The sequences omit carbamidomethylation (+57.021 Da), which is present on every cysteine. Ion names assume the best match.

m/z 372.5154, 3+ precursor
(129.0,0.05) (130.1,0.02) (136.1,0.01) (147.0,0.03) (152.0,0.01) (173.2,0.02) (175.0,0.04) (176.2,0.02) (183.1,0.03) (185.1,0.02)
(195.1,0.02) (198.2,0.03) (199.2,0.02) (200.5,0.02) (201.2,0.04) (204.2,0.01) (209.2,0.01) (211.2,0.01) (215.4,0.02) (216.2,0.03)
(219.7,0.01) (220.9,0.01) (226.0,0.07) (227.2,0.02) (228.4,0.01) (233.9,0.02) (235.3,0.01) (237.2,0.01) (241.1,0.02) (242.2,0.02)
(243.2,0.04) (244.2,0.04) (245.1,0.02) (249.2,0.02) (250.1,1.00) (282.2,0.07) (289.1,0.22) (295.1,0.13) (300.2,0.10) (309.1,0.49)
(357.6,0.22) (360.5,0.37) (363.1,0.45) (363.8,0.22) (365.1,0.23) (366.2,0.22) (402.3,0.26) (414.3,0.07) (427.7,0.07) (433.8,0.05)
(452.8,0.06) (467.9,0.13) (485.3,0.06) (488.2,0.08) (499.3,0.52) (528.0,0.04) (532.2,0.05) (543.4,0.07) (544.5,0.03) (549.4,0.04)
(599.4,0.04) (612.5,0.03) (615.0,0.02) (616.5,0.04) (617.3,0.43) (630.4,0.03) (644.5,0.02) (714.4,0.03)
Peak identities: 289.1 [y2], 402.3 [y3], 499.3 [y4], 250.1 [y4^2], 488.2 [b4], 617.3 [b5], 309.1 [b5^2], 714.4 [b6], 357.6 [b6^2], 414.3 [b7^2], 300.2 [b5-H2O^2], 216.2 [a2]
Candidates, best first:
  DKEDEPLNR: high, 99%
Molecular formula: C45H74N14O19; Error: -1.0 ppm; Cleavages seen: 4 of 8; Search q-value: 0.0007; Species: Staphylococcus aureus

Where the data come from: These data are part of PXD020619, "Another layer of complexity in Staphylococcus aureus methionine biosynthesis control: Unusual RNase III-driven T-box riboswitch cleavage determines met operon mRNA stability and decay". The sample was taken from Staphylococcus aureus subsp. aureus str. Newman. Sample details: strain: Newman; material: cells; medium: chemically defined medium without methionine; treatment: methionine addition after methionine deprivation; dose: 10 mM methionine. Enzyme: trypsin. Fragment tolerance: 0.5 m/z.